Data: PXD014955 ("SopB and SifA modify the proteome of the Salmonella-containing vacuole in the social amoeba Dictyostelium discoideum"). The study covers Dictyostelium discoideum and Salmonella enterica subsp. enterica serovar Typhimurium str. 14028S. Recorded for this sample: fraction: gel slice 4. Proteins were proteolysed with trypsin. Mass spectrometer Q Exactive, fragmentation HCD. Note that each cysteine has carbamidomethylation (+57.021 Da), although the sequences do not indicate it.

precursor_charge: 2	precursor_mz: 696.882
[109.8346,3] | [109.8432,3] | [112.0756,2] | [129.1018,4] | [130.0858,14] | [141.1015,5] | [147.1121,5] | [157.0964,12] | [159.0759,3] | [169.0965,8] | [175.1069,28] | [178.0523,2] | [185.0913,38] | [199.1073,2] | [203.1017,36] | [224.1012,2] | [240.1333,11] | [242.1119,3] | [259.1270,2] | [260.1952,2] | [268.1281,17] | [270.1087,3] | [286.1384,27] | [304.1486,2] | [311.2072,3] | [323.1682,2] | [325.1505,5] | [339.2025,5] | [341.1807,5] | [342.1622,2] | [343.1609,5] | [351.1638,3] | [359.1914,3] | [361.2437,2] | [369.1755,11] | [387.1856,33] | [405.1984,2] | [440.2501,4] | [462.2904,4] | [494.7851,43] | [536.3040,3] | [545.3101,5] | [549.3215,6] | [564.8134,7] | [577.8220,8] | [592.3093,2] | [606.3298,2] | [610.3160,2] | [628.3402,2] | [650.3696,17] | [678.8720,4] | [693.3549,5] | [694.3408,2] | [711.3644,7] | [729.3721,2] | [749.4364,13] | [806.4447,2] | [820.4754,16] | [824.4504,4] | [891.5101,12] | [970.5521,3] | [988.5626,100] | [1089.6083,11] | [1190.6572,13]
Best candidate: TTTTPAAVTSTTIK
Confidence: confident, 99%
Mods: none
From protein: Pumilio RNA-binding region-containing protein (DDB_G0288551, Q54IS5)
Protein positions: 660-673
Species: Dictyostelium discoideum
Neutral mass: 1391.749 Da
Fragment matches:
| m/z | ion |
|---|---|
| 147.1121 | y1 |
| 260.1952 | y2 |
| 361.2437 | y3 |
| 462.2904 | y4 |
| 549.3215 | y5 |
| 650.3696 | y6 |
| 749.4364 | y7 |
| 820.4754 | y8 |
| 891.5101 | y9 |
| 988.5626 | y10 |
| 494.7851 | y10++ |
| 1089.6083 | y11 |
| 545.3101 | y11++ |
| 1190.6572 | y12 |
| 203.1017 | b2 |
| 304.1486 | b3 |
| 405.1984 | b4 |
| 129.1018 | y1-H2O |
| 130.0858 | y1-NH3 |
| 970.5521 | y10-H2O |
| 536.3040 | y11-H2O++ |
| 185.0913 | b2-H2O |
| 286.1384 | b3-H2O |
| 387.1856 | b4-H2O |
| 175.1069 | a2 |
| 141.1015 | int. PA-CO |
| 169.0965 | int. PA |
| 199.1073 | int. TP |
| 240.1333 | int. PAA |
| 339.2025 | int. PAAV |
| 341.1807 | int. TPAA |
| 359.1914 | int. AVTS |
| 440.2501 | int. PAAVT |